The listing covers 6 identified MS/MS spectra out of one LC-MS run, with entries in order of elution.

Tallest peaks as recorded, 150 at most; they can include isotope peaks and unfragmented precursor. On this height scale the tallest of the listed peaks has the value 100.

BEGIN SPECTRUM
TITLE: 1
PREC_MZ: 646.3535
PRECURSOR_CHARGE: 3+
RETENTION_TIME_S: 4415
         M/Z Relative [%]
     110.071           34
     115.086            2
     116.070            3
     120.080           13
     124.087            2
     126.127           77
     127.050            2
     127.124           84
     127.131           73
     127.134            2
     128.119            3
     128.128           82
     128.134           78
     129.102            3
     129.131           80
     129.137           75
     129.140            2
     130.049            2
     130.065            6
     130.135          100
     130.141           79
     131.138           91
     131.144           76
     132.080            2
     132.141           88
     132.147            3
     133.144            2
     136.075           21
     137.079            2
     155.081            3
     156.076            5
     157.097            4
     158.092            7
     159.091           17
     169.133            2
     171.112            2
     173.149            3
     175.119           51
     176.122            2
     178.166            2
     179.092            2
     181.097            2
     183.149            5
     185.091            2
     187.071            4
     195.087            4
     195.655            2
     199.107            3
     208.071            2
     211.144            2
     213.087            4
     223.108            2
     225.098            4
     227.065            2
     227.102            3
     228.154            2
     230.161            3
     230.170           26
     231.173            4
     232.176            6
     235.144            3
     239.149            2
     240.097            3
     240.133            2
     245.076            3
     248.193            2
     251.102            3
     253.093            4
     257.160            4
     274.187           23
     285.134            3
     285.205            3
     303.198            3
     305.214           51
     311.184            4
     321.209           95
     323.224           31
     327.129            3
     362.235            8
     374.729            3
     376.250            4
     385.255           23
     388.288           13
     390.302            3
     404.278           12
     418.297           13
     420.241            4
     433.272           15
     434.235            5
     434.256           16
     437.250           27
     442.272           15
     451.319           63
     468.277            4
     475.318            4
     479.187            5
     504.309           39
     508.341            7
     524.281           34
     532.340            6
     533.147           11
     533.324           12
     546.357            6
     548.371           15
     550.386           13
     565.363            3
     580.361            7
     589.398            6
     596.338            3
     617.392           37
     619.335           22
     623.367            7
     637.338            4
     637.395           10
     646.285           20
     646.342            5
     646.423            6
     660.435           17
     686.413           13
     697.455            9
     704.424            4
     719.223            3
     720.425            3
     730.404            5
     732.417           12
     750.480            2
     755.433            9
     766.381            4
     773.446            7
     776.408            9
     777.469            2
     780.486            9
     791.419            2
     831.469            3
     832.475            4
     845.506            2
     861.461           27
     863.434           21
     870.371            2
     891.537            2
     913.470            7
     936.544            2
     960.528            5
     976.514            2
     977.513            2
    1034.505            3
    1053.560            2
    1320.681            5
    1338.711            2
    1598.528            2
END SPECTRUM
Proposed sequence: (tmtpro)-EQGLEVLPEHDPIR as its M+1 isotope (high)
Chemical formula: C79[13C]7H139N21[15N]2O27
Cleavages seen: 10 of 13
Residues whose order the peaks leave open: Q2-G3, H10-D11, P12-I13
Peak annotations:
110.071  immonium H
126.127  reporter ion
127.124  reporter ion
127.131  reporter ion
127.134  reporter ion
128.128  reporter ion
128.134  reporter ion
129.131  reporter ion
129.137  reporter ion
129.140  reporter ion
130.135  reporter ion
130.141  reporter ion
131.138  reporter ion
131.144  reporter ion
132.141  reporter ion
132.147  reporter ion
133.144  reporter ion
158.092  y1-NH3
175.119  y1
176.122  y1 M+1
305.214  whole tag
385.255  y3
434.256  b1
479.187  internal PEHD
619.335  b3
637.338  y5
704.424  a4
732.417  b4
766.381  y6
861.461  b5
863.434  y7
960.528  b6
976.514  y8
977.513  y8 M+1

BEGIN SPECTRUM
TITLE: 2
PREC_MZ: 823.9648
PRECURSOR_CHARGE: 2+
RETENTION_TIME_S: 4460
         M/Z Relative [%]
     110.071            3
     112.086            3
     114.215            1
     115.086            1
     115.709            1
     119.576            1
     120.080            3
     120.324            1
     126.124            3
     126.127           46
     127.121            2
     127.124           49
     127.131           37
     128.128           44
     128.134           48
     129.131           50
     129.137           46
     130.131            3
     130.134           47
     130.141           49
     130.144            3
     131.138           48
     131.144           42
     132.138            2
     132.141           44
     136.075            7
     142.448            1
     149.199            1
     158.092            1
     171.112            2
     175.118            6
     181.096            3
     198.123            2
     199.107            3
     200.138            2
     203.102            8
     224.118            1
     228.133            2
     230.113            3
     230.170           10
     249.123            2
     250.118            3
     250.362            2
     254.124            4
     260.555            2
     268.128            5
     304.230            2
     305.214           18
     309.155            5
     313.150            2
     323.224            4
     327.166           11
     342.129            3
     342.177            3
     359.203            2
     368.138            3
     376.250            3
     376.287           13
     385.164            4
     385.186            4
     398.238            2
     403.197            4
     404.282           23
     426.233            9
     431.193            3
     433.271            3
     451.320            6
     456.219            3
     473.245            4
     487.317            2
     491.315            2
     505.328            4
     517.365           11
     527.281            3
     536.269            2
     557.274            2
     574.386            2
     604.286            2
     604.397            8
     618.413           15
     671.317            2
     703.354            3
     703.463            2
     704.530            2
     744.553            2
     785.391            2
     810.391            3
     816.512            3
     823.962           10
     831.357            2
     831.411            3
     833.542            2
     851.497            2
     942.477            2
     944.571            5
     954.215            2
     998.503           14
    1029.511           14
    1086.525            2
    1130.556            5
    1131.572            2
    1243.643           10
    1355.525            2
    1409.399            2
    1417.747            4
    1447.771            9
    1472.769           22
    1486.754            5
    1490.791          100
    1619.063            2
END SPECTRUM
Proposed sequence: (tmtpro)-VLTPTQVMNRPS (high)
Chemical formula: C65[13C]7H124N18[15N]2O21S
Mass error: +0.3 ppm
Cleavages seen: 9 of 11
Residues whose order the peaks leave open: P4-T5, P11-S12
Peak annotations:
112.086  immonium R-NH3
126.124  reporter ion
126.127  reporter ion
127.121  reporter ion
127.124  reporter ion
127.131  reporter ion
128.128  reporter ion
128.134  reporter ion
129.131  reporter ion
129.137  reporter ion
130.131  reporter ion
130.134  reporter ion
130.141  reporter ion
130.144  reporter ion
131.138  reporter ion
131.144  reporter ion
132.138  reporter ion
132.141  reporter ion
203.102  y2
305.214  whole tag
309.155  internal PTQ-H2O
327.166  internal PTQ
342.177  y3-NH3
359.203  y3
376.287  a1
404.282  b1
426.233  internal PTQV
456.219  y4-NH3
473.245  y4
517.365  b2
557.274  y10-NH3++
604.286  y5
618.413  b3
671.317  internal PTQVMN
703.354  y6
816.512  b5
823.962  p++
831.411  y7
944.571  b6
1029.511  y9
1130.556  y10
1243.643  y11

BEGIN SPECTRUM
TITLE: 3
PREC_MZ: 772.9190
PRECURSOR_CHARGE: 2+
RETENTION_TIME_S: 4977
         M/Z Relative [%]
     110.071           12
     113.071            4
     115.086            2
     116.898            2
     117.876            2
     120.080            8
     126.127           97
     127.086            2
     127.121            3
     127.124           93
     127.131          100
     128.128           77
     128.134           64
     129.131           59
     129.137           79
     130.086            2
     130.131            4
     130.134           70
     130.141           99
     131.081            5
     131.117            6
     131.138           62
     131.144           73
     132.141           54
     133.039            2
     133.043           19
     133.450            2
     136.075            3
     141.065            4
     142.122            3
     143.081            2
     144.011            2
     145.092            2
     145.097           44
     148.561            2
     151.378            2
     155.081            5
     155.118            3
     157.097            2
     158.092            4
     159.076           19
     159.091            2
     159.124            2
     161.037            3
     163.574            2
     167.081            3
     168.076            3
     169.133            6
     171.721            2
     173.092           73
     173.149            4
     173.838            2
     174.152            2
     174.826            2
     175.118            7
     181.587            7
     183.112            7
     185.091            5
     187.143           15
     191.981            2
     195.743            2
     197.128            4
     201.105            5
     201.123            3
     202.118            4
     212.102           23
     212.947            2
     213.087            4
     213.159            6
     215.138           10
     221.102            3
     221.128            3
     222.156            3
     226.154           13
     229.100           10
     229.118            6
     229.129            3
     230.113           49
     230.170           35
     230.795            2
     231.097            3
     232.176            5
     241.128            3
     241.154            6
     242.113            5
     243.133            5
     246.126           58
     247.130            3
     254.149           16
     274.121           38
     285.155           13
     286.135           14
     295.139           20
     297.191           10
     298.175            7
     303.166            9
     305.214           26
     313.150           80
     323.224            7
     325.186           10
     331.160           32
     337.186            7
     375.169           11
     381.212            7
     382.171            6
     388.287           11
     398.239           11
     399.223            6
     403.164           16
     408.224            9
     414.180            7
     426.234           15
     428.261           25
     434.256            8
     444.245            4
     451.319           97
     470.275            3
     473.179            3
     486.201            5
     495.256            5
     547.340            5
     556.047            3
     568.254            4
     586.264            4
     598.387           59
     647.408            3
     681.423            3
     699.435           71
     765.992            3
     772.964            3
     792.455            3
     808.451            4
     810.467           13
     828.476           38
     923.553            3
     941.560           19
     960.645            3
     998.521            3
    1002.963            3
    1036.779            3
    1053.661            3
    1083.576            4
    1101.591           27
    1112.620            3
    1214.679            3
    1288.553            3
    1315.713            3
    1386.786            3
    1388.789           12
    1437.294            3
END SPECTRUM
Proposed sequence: TAGTIC(cam)LETFK(tmtpro) (high)
Chemical formula: C62[13C]7H114N14[15N]2O21S
Mass error: -0.4 ppm
Cleavages seen: 9 of 10
Residues whose order the peaks leave open: T1-A2
Peak annotations:
120.080  immonium F
126.127  reporter ion
127.121  reporter ion
127.124  reporter ion
127.131  reporter ion
128.128  reporter ion
128.134  reporter ion
129.131  reporter ion
129.137  reporter ion
130.131  reporter ion
130.134  reporter ion
130.141  reporter ion
131.081  internal GT-CO
131.138  reporter ion
131.144  reporter ion
132.141  reporter ion
133.043  immonium C(cam)
141.065  internal GT-H2O
145.097  a2
155.081  b2-H2O
159.076  internal GT
173.092  b2
187.143  internal TI-CO
197.128  internal TI-H2O
202.118  a3
212.102  b3-H2O
213.087  internal ET-H2O
215.138  internal TI
230.113  b3
231.097  internal ET
243.133  internal LE
246.126  internal IC(cam)-CO
247.130  internal IC(cam)-CO M+1
274.121  internal IC(cam)
303.166  a4
305.214  whole tag
313.150  b4-H2O
331.160  b4
375.169  internal TIC(cam)
403.164  internal C(cam)LE
426.234  b5-H2O
444.245  b5
451.319  y1
586.264  b6-H2O
598.387  y2
681.423  y3-H2O
699.435  y3
810.467  y4-H2O
828.476  y4
923.553  y5-H2O
941.560  y5
1083.576  y6-H2O
1101.591  y6
1214.679  y7
1315.713  y8

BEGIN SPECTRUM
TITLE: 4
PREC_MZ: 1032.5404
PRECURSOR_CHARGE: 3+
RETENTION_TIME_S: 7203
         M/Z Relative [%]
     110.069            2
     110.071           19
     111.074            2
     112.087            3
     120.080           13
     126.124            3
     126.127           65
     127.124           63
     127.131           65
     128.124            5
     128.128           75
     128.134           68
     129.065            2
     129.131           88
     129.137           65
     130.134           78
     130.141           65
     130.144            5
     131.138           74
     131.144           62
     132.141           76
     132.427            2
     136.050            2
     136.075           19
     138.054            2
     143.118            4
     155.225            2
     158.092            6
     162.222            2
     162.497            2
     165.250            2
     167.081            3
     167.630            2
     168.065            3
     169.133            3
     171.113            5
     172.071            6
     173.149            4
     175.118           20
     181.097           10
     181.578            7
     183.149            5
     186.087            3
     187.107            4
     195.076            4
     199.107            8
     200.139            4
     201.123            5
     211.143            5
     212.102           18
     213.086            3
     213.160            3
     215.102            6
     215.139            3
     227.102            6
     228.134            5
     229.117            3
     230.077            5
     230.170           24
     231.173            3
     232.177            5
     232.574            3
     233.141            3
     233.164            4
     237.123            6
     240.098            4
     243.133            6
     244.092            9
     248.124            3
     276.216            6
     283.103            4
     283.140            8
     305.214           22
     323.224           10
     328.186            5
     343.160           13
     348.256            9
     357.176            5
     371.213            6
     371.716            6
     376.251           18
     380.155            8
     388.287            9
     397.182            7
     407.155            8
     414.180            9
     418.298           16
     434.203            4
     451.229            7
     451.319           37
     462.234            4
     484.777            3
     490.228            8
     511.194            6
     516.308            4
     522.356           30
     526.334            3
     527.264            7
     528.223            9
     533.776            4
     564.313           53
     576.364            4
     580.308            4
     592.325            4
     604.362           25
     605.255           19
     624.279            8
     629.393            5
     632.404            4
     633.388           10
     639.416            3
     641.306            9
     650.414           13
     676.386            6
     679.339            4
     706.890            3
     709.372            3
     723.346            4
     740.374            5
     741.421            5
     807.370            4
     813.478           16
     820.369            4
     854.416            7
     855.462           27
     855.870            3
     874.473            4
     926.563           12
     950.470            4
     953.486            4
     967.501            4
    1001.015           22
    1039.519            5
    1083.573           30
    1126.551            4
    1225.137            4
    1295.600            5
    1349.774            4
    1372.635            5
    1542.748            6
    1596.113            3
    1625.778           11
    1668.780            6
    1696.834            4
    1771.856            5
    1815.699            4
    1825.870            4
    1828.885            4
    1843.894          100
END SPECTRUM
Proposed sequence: NPNAMLVNLEEGLAPTYQDVLYQAK(tmtpro) (high)
Chemical formula: C132[13C]7H220N32[15N]2O43S
Mass error: +0.8 ppm
Cleavages seen: 12 of 24
Residues whose order the peaks leave open: N1-P2, N3-A4, E10-V20
Peak annotations:
126.124  reporter ion
126.127  reporter ion
127.124  reporter ion
127.131  reporter ion
128.124  reporter ion
128.128  reporter ion
128.134  reporter ion
129.131  reporter ion
129.137  reporter ion
130.134  reporter ion
130.141  reporter ion
130.144  reporter ion
131.138  reporter ion
131.144  reporter ion
132.141  reporter ion
136.075  immonium Y
195.076  b2-NH3
212.102  b2
283.140  internal PNA
305.214  whole tag
328.186  internal DVL
343.160  internal QDV
357.176  internal NLE
380.155  b4-NH3
397.182  b4
407.155  internal YQD
414.180  internal PNAM
451.319  y1
490.228  internal PTYQ
511.194  b5-NH3
522.356  y2
527.264  internal PNAML
528.223  b5
605.255  internal PTYQD
624.279  b6-NH3
632.404  y3-H2O
633.388  y3-NH3
641.306  b6
650.414  y3
723.346  b7-NH3
740.374  b7
813.478  y4
854.416  b8
926.563  y5
950.470  b9-NH3
967.501  b9

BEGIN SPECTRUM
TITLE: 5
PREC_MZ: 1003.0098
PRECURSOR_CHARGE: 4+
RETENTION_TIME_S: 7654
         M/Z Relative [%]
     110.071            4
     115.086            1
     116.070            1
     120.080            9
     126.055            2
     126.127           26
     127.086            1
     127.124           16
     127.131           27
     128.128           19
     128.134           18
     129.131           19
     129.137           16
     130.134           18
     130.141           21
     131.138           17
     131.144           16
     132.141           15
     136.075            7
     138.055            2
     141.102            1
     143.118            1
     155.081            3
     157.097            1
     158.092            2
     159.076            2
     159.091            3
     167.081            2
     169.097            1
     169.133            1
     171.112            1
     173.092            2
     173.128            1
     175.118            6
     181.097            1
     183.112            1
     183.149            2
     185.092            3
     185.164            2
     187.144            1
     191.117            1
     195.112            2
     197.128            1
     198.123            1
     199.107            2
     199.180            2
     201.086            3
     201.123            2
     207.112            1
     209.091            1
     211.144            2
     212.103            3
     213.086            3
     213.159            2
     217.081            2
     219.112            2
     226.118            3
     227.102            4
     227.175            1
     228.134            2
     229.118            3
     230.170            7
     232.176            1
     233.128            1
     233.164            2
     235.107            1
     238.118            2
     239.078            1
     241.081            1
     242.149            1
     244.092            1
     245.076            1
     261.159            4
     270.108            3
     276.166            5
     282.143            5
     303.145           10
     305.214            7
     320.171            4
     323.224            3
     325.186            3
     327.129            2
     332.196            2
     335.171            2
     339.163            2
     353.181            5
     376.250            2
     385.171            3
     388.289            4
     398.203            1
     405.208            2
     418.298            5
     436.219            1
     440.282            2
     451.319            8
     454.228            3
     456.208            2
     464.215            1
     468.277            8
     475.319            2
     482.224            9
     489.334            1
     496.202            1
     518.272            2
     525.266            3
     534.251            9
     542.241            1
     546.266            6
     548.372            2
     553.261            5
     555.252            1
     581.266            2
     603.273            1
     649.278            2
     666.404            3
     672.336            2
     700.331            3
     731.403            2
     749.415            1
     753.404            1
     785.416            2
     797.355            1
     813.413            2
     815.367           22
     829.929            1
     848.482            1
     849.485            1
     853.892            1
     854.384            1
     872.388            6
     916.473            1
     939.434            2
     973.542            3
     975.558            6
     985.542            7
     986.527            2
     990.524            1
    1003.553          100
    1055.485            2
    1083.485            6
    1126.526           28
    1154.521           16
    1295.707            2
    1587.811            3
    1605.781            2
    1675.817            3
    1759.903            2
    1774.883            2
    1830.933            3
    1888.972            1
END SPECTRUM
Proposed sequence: YRPEPGDGPGGAPPSAEAFLLVATAYETLK(tmtpro)DEETR (fairly high)
Chemical formula: C172[13C]7H275N43[15N]2O59
Mass error: +0.6 ppm
Cleavages seen: 17 of 34
Residues whose order the peaks leave open: Y1-R2, P3-E4, P5-D7, P9-G11, P13-A18, F19-V22, Y26-E27, T28-K30
Peak annotations:
120.080  immonium F
126.127  reporter ion
127.124  reporter ion
127.131  reporter ion
128.128  reporter ion
128.134  reporter ion
129.131  reporter ion
129.137  reporter ion
130.134  reporter ion
130.141  reporter ion
131.138  reporter ion
131.144  reporter ion
132.141  reporter ion
136.075  immonium Y
158.092  y1-NH3
175.118  y1
212.103  internal GPG
226.118  internal GAP
270.108  internal PGD
276.166  y2
282.143  internal PPS
303.145  b2-NH3
305.214  whole tag
320.171  b2
327.129  internal PGDG
332.196  internal AFL
353.181  internal APPS
385.171  internal PSAE
405.208  y3
456.208  internal PSAEA
482.224  internal PPSAE
496.202  internal PEPGD
518.272  a4
534.251  y4
542.241  b11++
546.266  b4
553.261  internal PPSAEA
603.273  internal PSAEAF
649.278  y5
797.355  b7-H2O
815.367  b7
829.929  y11++
853.892  b18++
872.388  b8
1055.485  a11
1083.485  b11
1126.526  a12
1154.521  b12
1295.707  y8
1587.811  y10
1759.903  y12
1830.933  y13

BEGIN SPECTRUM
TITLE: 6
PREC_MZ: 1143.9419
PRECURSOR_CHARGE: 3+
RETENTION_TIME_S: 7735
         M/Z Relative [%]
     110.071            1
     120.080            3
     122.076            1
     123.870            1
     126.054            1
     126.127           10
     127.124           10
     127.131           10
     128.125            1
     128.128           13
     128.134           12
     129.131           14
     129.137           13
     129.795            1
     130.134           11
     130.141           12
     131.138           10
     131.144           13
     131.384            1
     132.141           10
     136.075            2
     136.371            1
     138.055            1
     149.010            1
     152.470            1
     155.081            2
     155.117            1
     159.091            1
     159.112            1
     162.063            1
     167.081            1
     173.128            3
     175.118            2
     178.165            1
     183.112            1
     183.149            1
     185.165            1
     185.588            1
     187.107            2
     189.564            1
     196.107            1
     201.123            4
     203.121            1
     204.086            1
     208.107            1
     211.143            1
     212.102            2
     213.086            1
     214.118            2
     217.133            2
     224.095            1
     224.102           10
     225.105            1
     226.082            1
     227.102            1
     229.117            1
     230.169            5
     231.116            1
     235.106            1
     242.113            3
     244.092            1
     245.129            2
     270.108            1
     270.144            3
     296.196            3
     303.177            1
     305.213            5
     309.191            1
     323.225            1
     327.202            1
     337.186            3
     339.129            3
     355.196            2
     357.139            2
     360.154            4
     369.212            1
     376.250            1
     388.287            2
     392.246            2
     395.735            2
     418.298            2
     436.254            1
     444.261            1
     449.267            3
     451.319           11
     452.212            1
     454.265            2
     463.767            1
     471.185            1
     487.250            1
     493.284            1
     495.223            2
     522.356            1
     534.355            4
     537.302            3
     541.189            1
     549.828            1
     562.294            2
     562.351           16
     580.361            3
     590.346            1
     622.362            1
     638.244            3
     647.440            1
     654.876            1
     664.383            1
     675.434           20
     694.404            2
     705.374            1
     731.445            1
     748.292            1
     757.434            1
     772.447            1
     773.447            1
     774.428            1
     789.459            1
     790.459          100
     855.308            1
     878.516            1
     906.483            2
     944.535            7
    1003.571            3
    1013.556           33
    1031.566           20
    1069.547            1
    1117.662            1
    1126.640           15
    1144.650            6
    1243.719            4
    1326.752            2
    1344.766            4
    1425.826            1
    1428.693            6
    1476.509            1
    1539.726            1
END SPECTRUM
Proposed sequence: (tmtpro)-SGIIDPGSIVTVSVMLQPFDYDPNEK(tmtpro) (high)
Chemical formula: C142[13C]14H247N31[15N]4O48S
Mass error: +0.1 ppm
Cleavages seen: 15 of 25
Residues whose order the peaks leave open: P6-G7, I9-V10, V12-Q17, P18-D20, D22-P23
Peak annotations:
120.080  immonium F
126.127  reporter ion
127.124  reporter ion
127.131  reporter ion
128.125  reporter ion
128.128  reporter ion
128.134  reporter ion
129.131  reporter ion
129.137  reporter ion
130.134  reporter ion
130.141  reporter ion
131.138  reporter ion
131.144  reporter ion
132.141  reporter ion
136.075  immonium Y
155.081  internal PG
159.112  internal VS-CO
173.128  internal SI-CO
183.112  internal SI-H2O
187.107  internal VS
201.123  internal SI
203.121  internal VM-CO
212.102  internal PN
213.086  internal DP
224.102  internal PGS-H2O
225.105  internal PGS-H2O M+1
226.082  internal NE-H2O
229.117  internal ID
231.116  internal VM
242.113  internal PGS
244.092  internal NE
245.129  internal ML
270.108  internal DPG
305.213  whole tag
355.196  internal PGSI
357.139  internal DPGS
360.154  internal PFD
392.246  b1
449.267  b2
451.319  y1
454.265  internal PGSIV
534.355  a3
541.189  internal FDYD
562.351  b3
580.361  y2
638.244  internal PFDYD
647.440  a4
675.434  b4
694.404  y3
772.447  b5-H2O
773.447  y4-H2O
774.428  y4-NH3
790.459  b5
906.483  y5
944.535  b7
1003.571  a8
1013.556  b8-H2O
1031.566  b8
1069.547  y6
1126.640  b9-H2O
1243.719  b10
1326.752  b11-H2O
1344.766  b11
1425.826  b12-H2O
1428.693  y9
1539.726  y10-NH3

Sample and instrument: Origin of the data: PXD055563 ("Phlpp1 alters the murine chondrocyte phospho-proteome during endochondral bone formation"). The origin of the sample is Mus musculus. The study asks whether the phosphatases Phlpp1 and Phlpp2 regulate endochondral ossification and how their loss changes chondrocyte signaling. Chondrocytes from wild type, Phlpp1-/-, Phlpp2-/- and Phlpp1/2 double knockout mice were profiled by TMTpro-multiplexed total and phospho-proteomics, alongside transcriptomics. The sample: material: chondrocytes; extract: total protein (unenriched); fraction: 12. The proteins were cleaved with trypsin. Analysis was carried out on Orbitrap Fusion Lumos.